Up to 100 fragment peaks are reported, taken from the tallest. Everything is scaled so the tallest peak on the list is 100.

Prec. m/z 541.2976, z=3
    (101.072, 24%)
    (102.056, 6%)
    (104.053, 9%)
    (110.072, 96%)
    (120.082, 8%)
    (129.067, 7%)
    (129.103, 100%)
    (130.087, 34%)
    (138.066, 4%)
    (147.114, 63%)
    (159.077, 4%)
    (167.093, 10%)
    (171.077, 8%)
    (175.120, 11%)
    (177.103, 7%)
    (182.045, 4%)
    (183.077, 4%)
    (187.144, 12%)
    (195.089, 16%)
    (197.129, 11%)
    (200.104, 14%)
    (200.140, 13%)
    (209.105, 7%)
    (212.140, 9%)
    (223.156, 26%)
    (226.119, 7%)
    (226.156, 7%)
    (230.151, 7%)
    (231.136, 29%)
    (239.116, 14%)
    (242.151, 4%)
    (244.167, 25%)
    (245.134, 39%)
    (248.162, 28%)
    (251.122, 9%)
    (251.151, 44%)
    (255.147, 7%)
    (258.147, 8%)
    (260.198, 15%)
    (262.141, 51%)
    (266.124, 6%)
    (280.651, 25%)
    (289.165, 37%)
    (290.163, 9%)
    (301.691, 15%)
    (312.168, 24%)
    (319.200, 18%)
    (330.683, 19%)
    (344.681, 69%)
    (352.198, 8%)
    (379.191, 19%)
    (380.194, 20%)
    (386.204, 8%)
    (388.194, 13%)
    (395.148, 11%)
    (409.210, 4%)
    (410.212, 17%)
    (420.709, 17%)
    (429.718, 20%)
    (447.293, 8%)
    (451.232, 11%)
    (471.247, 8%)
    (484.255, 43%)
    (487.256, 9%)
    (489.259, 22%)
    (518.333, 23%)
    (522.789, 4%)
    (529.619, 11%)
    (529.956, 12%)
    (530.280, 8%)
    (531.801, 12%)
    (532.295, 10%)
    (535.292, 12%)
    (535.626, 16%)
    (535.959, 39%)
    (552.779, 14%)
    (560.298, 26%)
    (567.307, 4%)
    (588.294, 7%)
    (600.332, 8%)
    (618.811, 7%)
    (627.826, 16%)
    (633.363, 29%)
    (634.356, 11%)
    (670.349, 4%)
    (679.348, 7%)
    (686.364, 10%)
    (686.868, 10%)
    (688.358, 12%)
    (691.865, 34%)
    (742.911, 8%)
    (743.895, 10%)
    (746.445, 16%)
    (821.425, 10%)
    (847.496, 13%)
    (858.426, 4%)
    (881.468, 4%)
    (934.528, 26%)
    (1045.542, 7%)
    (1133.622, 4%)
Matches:
1) HLTHAQSTLDAKATK, very strong
Chemical formula: C69H116N22O23
Theoretical neutral mass: 1620.8584 Da
Error: +7.8 ppm
Intensity explained: 60%
Bond coverage: 14 of 14
Stretches of unproven order: none
Marked peaks:
101.07  imm(Q)
110.07  imm(H)
129.10  y1-H2O+
130.09  y1-NH3+
147.11  y1+
200.10  int(AQ)
200.14  int(AK)
209.11  int(HA)
223.16  a2+
230.15  y2-H2O+
231.14  y2-NH3+
239.12  int(TH)
245.13  b4++
248.16  y2+
251.15  b2+
280.65  b5++
319.20  y3+
344.68  b6++
352.20  b3+
379.19  b7-H2O++
386.20  int(DAKA)
388.19  b7++
429.72  b8-H2O++
447.29  y4+
471.25  b4-H2O+
489.26  b4+
518.33  y5+
522.79  y10-H2O++
531.80  y10++
535.29  prec-H2O+++
535.63  prec-NH3+++
552.78  b10++
560.30  b5+
567.31  y11++
588.29  b11++
633.36  y6+
670.35  b6-H2O+
679.35  b13-NH3++
686.36  y13++
686.87  y13++ 13C
688.36  b6+
742.91  y14++
746.45  y7+
847.50  y8+
858.43  b8-H2O+
934.53  y9+
1045.54  y10-NH3+
1133.62  y11+

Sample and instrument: Source species: Homo sapiens. Experimental condition: method: Q Exactive, LC-MS/MS. Proteolysis was carried out with trypsin. The peptide ions were fragmented by HCD.